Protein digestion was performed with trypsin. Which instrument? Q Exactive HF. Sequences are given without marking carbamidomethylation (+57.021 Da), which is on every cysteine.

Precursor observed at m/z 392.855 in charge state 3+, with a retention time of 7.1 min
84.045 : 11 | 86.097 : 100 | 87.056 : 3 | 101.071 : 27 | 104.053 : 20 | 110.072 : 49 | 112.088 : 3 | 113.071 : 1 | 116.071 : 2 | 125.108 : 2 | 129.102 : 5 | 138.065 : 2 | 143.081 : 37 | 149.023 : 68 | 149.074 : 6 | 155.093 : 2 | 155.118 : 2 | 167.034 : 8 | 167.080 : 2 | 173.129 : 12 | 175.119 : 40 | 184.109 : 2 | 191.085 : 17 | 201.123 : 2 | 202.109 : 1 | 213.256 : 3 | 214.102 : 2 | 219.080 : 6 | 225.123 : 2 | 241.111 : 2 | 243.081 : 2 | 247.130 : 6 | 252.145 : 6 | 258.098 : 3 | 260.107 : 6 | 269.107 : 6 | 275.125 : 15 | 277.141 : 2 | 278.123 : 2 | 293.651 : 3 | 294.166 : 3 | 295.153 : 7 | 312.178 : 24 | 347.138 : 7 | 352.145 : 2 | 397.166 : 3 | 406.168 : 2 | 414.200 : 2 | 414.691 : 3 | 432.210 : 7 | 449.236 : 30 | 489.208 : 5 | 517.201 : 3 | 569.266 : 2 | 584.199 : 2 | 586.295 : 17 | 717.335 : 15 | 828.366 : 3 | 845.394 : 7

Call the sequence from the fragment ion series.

Precursor m/z 392.855, charge 3+, neutral mass 1175.543 Da.

y series, reading in from the C-terminus, initial value water plus a proton (19.018):
y1 175.119: +156.101 = R
y2 312.178: +137.059 = H
y3 449.236: +137.058 = H
y4 586.295: +137.059 = H
y5 717.335: +131.040 = M
y6 845.394: +128.059 = Q
Step from the final y ion to the whole peptide (MH+): 331.16 = a gap that this step does not resolve

From these steps alone: <gap 331.16>QMHHHR.

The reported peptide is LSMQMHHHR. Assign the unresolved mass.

Gap 331.16 -> LSM (331.157)
The peptide's calculated mass is 1175.544 Da.

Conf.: very strong
Fragment ions:
immonium L/I: 86.097
immonium H: 110.072
y1: 175.119
y3: 449.236
immonium Q: 101.071
y2: 312.178
immonium M: 104.053
internal-SM-CO: 191.085
y4: 586.295
y5: 717.335
internal-HH: 275.125
a2: 173.129
immonium Q-NH3: 84.045
y6: 845.394
y3-NH3: 432.210
y2-NH3: 295.153
internal-SMQ: 347.138
internal-HH-CO: 247.130
internal-SM: 219.080
internal-MQ: 260.107
internal-MH: 269.107
internal-QMH: 397.166
y6-NH3: 828.366
y6-NH3²⁺: 414.691
immonium R-NH3: 112.088
y4²⁺: 293.651
y2-H2O: 294.166
internal-MH-CO: 241.111
internal-MHH: 406.168
y4-NH3: 569.266
y3²⁺: 225.123
b2: 201.123